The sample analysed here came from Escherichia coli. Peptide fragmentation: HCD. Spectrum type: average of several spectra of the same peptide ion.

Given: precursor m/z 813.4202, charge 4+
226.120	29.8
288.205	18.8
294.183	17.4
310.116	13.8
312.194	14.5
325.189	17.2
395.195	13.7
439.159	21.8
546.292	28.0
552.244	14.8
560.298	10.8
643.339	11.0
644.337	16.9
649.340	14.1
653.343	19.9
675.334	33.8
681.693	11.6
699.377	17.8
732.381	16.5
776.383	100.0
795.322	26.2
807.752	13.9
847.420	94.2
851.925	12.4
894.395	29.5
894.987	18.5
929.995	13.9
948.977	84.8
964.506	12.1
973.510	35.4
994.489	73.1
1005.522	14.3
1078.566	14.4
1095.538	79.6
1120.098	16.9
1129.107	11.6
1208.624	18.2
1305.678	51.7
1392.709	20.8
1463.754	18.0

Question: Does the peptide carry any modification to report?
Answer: No modification to report.

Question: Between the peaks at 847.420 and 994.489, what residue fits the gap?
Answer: The difference is 147.069, which corresponds to phenylalanine (F), residue mass 147.068.

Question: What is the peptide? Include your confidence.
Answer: GDHELNEVKAEKLPQVASPLTFATEEEIR (very high, 99%)

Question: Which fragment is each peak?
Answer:
ion	m/z
y6	776.383
y7	847.420
y9	1095.538
y8	994.489
y11	1305.678
b18 2+	973.510
y5	675.334
internal-PQ	226.120
b8	894.395
y4	546.292
b4	439.159
y12	1392.709
y11 2+	653.343
y2	288.205
y10	1208.624
b13	1463.754
internal-PLT-H2O	294.183
internal-PQV	325.189
y11-H2O 2+	644.337
b21-H2O 2+	1120.098
b13 2+	732.381
b5	552.244
internal-PLT	312.194
b18 3+	649.340
b17 2+	929.995
b3	310.116
b18-H2O 2+	964.506
b21 2+	1129.107
b19 3+	681.693

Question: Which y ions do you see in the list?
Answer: y2, y4, y5, y6, y7, y8, y9, y10, y11 and y12.

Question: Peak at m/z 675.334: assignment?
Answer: Ion: y5. m/z: 675.334. Corresponds to the last 5 residues (EEEIR), charge 1+.

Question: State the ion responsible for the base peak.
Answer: m/z 776.383 is due to y6, that is, the last 6 residues (TEEEIR), charge 1+.

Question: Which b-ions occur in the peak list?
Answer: b3, b4, b5, b8, b13, b17, b18, b19 and b21.